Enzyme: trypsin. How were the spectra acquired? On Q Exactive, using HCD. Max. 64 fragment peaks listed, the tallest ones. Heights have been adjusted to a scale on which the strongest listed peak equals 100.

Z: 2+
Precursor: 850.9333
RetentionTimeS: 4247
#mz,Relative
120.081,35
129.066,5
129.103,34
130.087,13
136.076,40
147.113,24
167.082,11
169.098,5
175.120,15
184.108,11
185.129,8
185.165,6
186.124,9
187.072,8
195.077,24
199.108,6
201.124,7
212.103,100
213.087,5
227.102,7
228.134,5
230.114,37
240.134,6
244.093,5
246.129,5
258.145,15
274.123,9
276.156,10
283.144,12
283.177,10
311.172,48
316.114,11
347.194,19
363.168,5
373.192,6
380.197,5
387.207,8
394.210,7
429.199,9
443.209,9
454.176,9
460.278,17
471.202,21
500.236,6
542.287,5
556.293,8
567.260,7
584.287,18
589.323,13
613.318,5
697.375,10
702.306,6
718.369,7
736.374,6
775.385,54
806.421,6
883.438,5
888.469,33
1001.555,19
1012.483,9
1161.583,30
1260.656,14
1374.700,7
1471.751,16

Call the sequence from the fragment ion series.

Neutral mass 1699.852 Da (precursor m/z 850.9333, 2+).

The y ions, taken from the C-terminus, build up from water plus a proton (19.018):
y1 147.113: +128.095 = K
y2 276.156: +129.043 = E
y3 347.194: +71.038 = A
y4 460.278: +113.084 = L/I
y5 589.323: +129.045 = E
y6 718.369: +129.046 = E
y7 775.385: +57.016 = G
y8 888.469: +113.084 = L/I
y9 1001.555: +113.086 = L/I
y10 1161.583: +160.028 = C(+57.02)
y11 1260.656: +99.073 = V
y12 1374.700: +114.044 = N
y13 1471.751: +97.051 = P
Taking the last y ion from MH+ leaves 229.11 = maybe Q + T; order not shown

Putting the steps together: {229.11}PNVC(cam)LLGEELAEK. This is not a full sequence. Any L could be I.

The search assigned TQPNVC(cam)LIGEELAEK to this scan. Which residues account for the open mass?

229.11: TQ, 229.106 by calculation
Whole peptide: calculated 1699.845 Da, measured 1699.852.

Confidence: very high, 99%
Annotated peaks: y1 = 147.113; y2 = 276.156; y3 = 347.194; y4 = 460.278; y5 = 589.323; y6 = 718.369; y7 = 775.385; y8 = 888.469; y9 = 1001.555; y10 = 1161.583; y11 = 1260.656; y12 = 1374.700; y13 = 1471.751; y13^2 = 736.374; b2 = 230.114; y1-H2O = 129.103; y1-NH3 = 130.087; y2-H2O = 258.145; b2-H2O = 212.103; b2-NH3 = 213.087; int LA = 185.129; int GE = 187.072; int C(cam)L-CO = 246.129; int C(cam)L = 274.123; int PNV = 311.172; int GEE = 316.114; int VC(cam)L = 373.192; int C(cam)LI = 387.207; int IGEE = 429.199; int PNVC(cam) = 471.202; int PNVC(cam)L = 584.287; int PNVC(cam)LI = 697.375